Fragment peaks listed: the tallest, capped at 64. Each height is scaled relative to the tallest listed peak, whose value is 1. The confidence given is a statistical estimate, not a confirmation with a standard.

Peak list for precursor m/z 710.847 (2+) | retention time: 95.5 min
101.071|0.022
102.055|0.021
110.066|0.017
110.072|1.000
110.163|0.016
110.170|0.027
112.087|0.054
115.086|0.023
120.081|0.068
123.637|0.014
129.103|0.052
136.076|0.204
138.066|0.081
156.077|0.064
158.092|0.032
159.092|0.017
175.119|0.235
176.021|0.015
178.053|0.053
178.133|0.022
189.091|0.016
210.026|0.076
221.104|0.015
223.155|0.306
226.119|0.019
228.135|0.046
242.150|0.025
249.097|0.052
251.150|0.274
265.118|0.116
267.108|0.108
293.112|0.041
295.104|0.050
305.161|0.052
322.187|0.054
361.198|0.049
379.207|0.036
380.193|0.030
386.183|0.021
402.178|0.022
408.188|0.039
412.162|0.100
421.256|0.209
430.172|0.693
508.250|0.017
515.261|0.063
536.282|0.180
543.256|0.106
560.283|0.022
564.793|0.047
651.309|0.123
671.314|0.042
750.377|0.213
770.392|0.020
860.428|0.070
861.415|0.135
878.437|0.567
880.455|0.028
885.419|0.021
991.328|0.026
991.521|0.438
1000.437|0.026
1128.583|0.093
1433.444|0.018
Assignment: YEHIQVDDVFR (99%)
Monoisotopic mass: 1419.6783 Da
Bond coverage: 9 of 10
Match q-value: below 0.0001
Source protein: Uncharacterized protein (LtaPh_1504100, A0A640KC04)
Protein positions: 112-122
Taxon: Leishmania tarentolae
Precursor neutral mass: 1419.679 Da
Residues whose order the peaks leave open: Y1-E2
Fragment matches: [(110.072, "Imm-H"), (430.172, "b3+"), (878.437, "y7+"), (991.521, "y8+"), (223.155, "int HI-CO"), (251.150, "int HI"), (175.119, "y1+"), (750.377, "y6+"), (421.256, "y3+"), (136.076, "Imm-Y"), (536.282, "y4+"), (861.415, "y7-NH3+"), (651.309, "y5+"), (265.118, "a2+"), (267.108, "int EH"), (543.256, "b4+"), (412.162, "b3-H2O+"), (1128.583, "y9+"), (860.428, "y7-H2O+"), (120.081, "Imm-F"), (515.261, "a4+"), (322.187, "y2+"), (112.087, "Imm-R-NH3"), (305.161, "y2-NH3+"), (249.097, "int EH-H2O"), (564.793, "y9++"), (228.135, "int QV"), (671.314, "b5+"), (293.112, "b2+"), (379.207, "int HIQ"), (158.092, "y1-NH3+"), (380.193, "int EHI"), (1000.437, "b8+"), (242.150, "int IQ"), (101.071, "Imm-Q"), (402.178, "a3+"), (102.055, "Imm-E"), (508.250, "int EHIQ")]

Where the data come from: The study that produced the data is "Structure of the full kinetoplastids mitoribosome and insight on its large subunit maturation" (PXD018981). Organisms in this study: Leishmania tarentolae and Trypanosoma cruzi cruzi. The proteins underwent trypsin digestion. These are HCD spectra acquired on Q Exactive.